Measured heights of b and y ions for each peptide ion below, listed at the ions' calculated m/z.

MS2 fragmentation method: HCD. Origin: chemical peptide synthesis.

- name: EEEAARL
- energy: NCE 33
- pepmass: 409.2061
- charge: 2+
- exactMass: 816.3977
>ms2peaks
132.102 : 5 y(1); 259.092 : 7 b(2); 288.203 : 29 y(2); 359.240 : 57 y(3);
430.277 : 94 y(4); 559.320 : 100 y(5); 686.310 : 6 b(6); 688.362 : 11 y(6)

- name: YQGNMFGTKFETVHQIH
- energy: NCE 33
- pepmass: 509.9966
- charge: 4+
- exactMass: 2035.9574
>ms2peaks
156.077 : 100 y(1); 267.643 : 15 y(4) 2+; 269.161 : 15 y(2); 292.129 : 14 b(2);
317.177 : 3 y(5) 2+; 367.701 : 4 y(6) 2+; 397.219 : 10 y(3); 432.895 : 4 y(11) 3+;
463.194 : 2 b(4); 481.917 : 7 y(12) 3+; 505.756 : 7 y(8) 2+; 525.598 : 4 y(13) 3+;
534.278 : 25 y(4); 569.804 : 7 y(9) 2+; 582.619 : 3 y(15) 3+; 620.328 : 7 y(10) 2+;
633.347 : 7 y(5); 648.838 : 27 y(11) 2+; 722.373 : 17 y(12) 2+; 734.394 : 8 y(6);
787.893 : 5 y(13) 2+; 863.437 : 9 y(7); 1010.505 : 10 y(8)

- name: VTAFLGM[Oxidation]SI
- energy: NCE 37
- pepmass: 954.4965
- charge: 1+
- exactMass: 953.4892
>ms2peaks
132.102 : 4 y(1); 201.123 : 100 b(2); 219.134 : 35 y(2); 272.160 : 81 b(3);
366.169 : 27 y(3); 419.229 : 31 b(4); 423.191 : 12 y(4); 536.275 : 8 y(5);
589.334 : 8 b(6)

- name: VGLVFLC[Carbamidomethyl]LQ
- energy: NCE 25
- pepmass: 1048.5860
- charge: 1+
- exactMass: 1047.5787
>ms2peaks
260.160 : 14 y(2); 270.181 : 12 b(3); 369.250 : 11 b(4); 420.191 : 48 y(3);
516.318 : 52 b(5); 533.275 : 29 y(4); 629.402 : 87 b(6); 680.344 : 48 y(5);
789.433 : 83 b(7); 902.517 : 100 b(8)

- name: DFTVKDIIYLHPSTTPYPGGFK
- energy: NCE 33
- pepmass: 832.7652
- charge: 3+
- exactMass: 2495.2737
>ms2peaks
147.113 : 11 y(1); 263.103 : 26 b(2); 294.181 : 8 y(2); 351.203 : 6 y(3);
364.150 : 29 b(3); 383.200 : 2 y(7) 2+; 408.224 : 7 y(4); 433.724 : 1 y(8) 2+;
463.219 : 3 b(4); 505.277 : 94 y(5); 576.290 : 11 y(11) 2+; 591.314 : 2 b(5);
644.820 : 5 y(12) 2+; 668.340 : 4 y(6); 673.361 : 4 b(11) 2+; 706.341 : 13 b(6);
765.393 : 50 y(7); 782.893 : 4 y(14) 2+; 819.425 : 17 b(7); 839.435 : 5 y(15) 2+;
866.441 : 12 y(8); 895.977 : 3 y(16) 2+; 932.509 : 17 b(8); 953.491 : 9 y(17) 2+;
967.488 : 12 y(9); 996.509 : 3 b(17) 2+; 1017.538 : 11 y(18) 2+; 1054.520 : 20 y(10);
1067.073 : 2 y(19) 2+; 1095.572 : 16 b(9); 1117.596 : 2 y(20) 2+; 1151.573 : 100 y(11);
1175.591 : 2 b(21) 2+; 1208.656 : 12 b(10); 1288.632 : 13 y(12); 1345.715 : 9 b(11);
1401.716 : 7 y(13); 1529.800 : 3 b(13); 1564.779 : 4 y(14)

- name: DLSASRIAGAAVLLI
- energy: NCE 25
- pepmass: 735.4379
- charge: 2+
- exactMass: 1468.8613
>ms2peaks
132.102 : 2 y(1); 229.118 : 2 b(2); 245.186 : 31 y(2); 358.270 : 8 y(3);
457.338 : 2 y(4); 471.754 : 12 b(10) 2+; 507.272 : 61 b(11) 2+; 528.376 : 1 y(5);
556.807 : 100 b(12) 2+; 613.349 : 49 b(13) 2+; 630.321 : 1 b(6); 669.891 : 8 b(14) 2+;
743.405 : 3 b(7); 814.442 : 8 b(8); 871.463 : 2 b(9); 942.500 : 11 b(10);
1013.537 : 35 b(11); 1112.606 : 55 b(12); 1225.690 : 41 b(13); 1338.774 : 2 b(14)

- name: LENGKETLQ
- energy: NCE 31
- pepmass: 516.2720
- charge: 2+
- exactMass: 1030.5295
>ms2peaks
147.076 : 81 y(1); 243.134 : 100 b(2); 260.160 : 10 y(2); 357.177 : 7 b(3);
386.695 : 4 b(7) 2+; 414.198 : 4 b(4); 443.237 : 3 b(8) 2+; 490.251 : 3 y(4);
542.293 : 6 b(5); 618.346 : 7 y(5); 671.336 : 10 b(6); 675.367 : 22 y(6);
772.384 : 82 b(7); 789.410 : 91 y(7); 885.468 : 36 b(8); 918.453 : 27 y(8)

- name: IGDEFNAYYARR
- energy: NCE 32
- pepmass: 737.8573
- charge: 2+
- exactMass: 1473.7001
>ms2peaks
171.113 : 42 b(2); 175.119 : 49 y(1); 286.140 : 21 b(3); 331.220 : 4 y(2);
400.214 : 6 y(6) 2+; 402.257 : 3 y(3); 415.182 : 9 b(4); 530.770 : 26 y(8) 2+;
562.251 : 9 b(5); 595.291 : 100 y(9) 2+; 652.805 : 13 y(10) 2+; 681.315 : 21 y(11) 2+;
728.384 : 4 y(5); 747.331 : 3 b(7); 799.421 : 5 y(6); 913.464 : 5 y(7);
1060.532 : 4 y(8); 1300.596 : 10 b(11)